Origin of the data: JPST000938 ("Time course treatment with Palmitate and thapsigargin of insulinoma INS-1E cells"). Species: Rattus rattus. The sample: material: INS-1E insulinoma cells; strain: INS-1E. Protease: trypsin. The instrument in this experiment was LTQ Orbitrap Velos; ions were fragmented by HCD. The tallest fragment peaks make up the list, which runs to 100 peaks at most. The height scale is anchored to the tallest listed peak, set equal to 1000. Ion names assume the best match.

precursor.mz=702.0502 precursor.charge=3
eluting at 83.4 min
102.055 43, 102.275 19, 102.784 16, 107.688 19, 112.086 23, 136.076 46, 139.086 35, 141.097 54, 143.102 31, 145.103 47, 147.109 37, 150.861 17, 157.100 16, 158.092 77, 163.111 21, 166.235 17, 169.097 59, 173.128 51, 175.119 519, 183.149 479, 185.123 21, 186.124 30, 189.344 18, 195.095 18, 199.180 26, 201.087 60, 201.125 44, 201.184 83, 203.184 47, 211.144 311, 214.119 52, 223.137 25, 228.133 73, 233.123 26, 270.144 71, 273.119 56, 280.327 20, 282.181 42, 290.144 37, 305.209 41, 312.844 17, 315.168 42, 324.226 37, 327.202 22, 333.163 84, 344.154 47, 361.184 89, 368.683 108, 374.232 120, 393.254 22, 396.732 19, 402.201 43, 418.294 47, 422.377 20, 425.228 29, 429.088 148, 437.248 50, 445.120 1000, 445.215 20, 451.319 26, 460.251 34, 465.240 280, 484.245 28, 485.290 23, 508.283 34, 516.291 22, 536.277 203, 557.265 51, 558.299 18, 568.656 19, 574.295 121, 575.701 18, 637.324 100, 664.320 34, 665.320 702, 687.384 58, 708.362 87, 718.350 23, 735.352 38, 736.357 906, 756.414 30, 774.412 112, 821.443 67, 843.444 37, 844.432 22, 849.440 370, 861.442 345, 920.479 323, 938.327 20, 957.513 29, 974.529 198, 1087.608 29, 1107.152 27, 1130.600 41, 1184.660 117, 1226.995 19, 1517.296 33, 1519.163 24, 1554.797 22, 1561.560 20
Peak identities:
175.12: y1
290.14: y2
361.18: y3
460.25: y4
574.30: y5
687.38: y6
774.41: y7
861.44: y8
974.53: y9
1087.61: y10
1184.66: y11
465.24: b1
536.28: b2
665.32: b3
736.36: b4
849.44: b5
920.48: b6
1130.60: b8
158.09: y1-NH3
273.12: y2-NH3
344.15: y3-NH3
557.27: y5-NH3
756.41: y7-H2O
843.44: y8-H2O
957.51: y9-NH3
718.35: b4-H2O
437.25: a1
508.28: a2
637.32: a3
708.36: a4
821.44: a5
169.10: int AP
173.13: int LS-CO
183.15: int PL-CO
186.12: int NV-CO
201.09: int AE
201.13: int LS
211.14: int PL
214.12: int NV
228.13: int LN
282.18: int LAP
315.17: int SLN
324.23: int PLL
327.20: int LNV
402.20: int SSLN
102.06: immonium E
112.09: immonium R-NH3
305.21: cleaved tag
Peptide candidates:
#1 [+304.2054]-C[+57.0215]AEALAPLLSSLNVADR 0.99
Modified residues: an iTRAQ 8-plex tag on the N-terminus and carbamidomethylation on C1; Elemental formula: C83[13C]7H154N25[15N]O29S; Calculated mass: 2103.1301 Da; Mass error: -0.6 ppm; Intensity explained: 70%; Cleavages seen: 16 of 16; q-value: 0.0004; Residues whose order the peaks leave open: none